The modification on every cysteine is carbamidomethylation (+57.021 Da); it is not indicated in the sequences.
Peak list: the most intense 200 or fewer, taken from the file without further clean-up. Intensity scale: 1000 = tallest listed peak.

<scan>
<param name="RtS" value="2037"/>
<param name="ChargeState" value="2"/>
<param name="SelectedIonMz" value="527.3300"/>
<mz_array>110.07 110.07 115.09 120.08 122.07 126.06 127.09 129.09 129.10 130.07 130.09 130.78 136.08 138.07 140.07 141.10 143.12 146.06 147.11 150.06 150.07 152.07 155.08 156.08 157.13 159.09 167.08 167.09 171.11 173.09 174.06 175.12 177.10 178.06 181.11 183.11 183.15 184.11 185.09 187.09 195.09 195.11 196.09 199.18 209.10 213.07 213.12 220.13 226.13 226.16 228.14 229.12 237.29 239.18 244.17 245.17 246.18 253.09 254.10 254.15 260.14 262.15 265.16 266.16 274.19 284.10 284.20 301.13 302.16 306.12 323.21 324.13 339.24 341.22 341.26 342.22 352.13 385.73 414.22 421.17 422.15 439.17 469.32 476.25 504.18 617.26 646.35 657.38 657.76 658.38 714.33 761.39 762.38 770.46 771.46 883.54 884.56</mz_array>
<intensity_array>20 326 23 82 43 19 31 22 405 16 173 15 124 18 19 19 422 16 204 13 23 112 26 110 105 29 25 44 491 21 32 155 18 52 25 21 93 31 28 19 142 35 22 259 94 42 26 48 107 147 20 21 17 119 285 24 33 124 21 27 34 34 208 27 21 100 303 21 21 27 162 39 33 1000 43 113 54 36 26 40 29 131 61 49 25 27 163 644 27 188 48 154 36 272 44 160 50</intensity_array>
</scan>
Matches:
  AVLIGMKPPK, secure
Modified residues: none
Formula: C49H88N12O11S
Monoisotopic mass: 1052.6416 Da
Error: +3.6 ppm
Cleavages seen: 7 of 9
Taxon: Homo sapiens
Observed mass: 1052.645 Da
Residues whose order the peaks leave open: A1-V2, G5-M6
Ion assignments: y1-H2O+ = 129.10, y1-NH3+ = 130.09, a2+ = 143.12, y1+ = 147.11, b2+ = 171.11, internal-PP = 195.11, y2-H2O+ = 226.16, y2+ = 244.17, y2+ 13C = 245.17, internal-MK = 260.14, b3+ = 284.20, y3-H2O+ = 323.21, y3+ = 341.22, y3+ 13C = 342.22, y7++ = 385.73, y4+ = 469.32, y6+ = 657.38, y6+ 13C = 658.38, y7+ = 770.46, y7+ 13C = 771.46, y8+ = 883.54

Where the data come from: The biological material was derived from Homo sapiens. The enzyme used for digestion was trypsin. Fragmentation by HCD.